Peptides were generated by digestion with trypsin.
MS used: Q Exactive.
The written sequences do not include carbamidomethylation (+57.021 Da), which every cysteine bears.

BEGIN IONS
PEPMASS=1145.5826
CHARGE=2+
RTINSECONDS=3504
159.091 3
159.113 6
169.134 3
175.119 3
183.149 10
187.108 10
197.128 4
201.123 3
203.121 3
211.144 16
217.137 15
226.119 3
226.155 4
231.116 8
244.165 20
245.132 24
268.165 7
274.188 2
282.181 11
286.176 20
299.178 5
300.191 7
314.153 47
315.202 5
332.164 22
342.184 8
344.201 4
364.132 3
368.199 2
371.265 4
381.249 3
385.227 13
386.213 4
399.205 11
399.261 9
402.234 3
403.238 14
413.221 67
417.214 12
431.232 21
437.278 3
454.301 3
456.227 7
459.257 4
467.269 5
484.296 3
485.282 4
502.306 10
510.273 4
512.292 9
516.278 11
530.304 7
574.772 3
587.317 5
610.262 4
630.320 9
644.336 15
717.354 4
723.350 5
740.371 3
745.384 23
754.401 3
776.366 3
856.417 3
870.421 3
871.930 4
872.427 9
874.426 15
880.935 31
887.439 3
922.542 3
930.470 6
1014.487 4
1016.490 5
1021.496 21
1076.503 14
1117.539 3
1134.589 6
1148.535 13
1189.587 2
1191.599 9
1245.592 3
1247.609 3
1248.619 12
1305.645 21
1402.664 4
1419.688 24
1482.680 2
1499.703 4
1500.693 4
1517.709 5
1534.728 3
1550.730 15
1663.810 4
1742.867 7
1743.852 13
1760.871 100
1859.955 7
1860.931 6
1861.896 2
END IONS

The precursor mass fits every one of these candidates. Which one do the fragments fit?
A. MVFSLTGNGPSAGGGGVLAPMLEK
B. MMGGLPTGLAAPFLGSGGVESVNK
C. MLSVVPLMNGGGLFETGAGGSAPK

Answer: C
Matched b and y ions by option: 1 for A, 0 for B and 24 for C.

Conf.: 0.99
Annotation: y(2) +PK 244.17, y(3) +A 315.20, y(4) +S 402.23, y(5) +G 459.26, y(6) +G 516.28, y(7) +A 587.32, y(8) +G 644.34, y(9) +T 745.38, y(10) +E 874.43, y(11) +F 1021.50, y(12) +L 1134.59, y(13) +G 1191.60, y(14) +G 1248.62, y(15) +G 1305.65, y(16) +N 1419.69, y(17) +M 1550.73, y(18) +L 1663.81, y(19) +P 1760.87, y(19)++ 880.94, y(20)++ +V 930.47, b(2) +ML 245.13, b(3) +S 332.16, b(4) +V 431.23, b(5) +V 530.30, y(2)-H2O 226.16, y(10)-H2O 856.42, y(16)-NH3 1402.66, y(19)-H2O 1742.87, y(19)-NH3 1743.85, y(19)-H2O++ 871.93, y(19)-NH3++ 872.43, b(3)-H2O 314.15, b(4)-H2O 413.22, b(5)-H2O 512.29, a(2) 217.14, a(4) 403.24, a(5) 502.31, int(SV-CO) 159.11, int(VP-CO) 169.13, int(PL-CO) 183.15, int(SV) 187.11, int(VP) 197.13, int(LS) 201.12, int(PL) 211.14, int(SVV-H2O) 268.17, int(LSV-H2O) 282.18, int(SVV) 286.18, int(LSV) 300.19, int(PLM) 342.18, int(LSVV) 399.26, int(PLMN) 456.23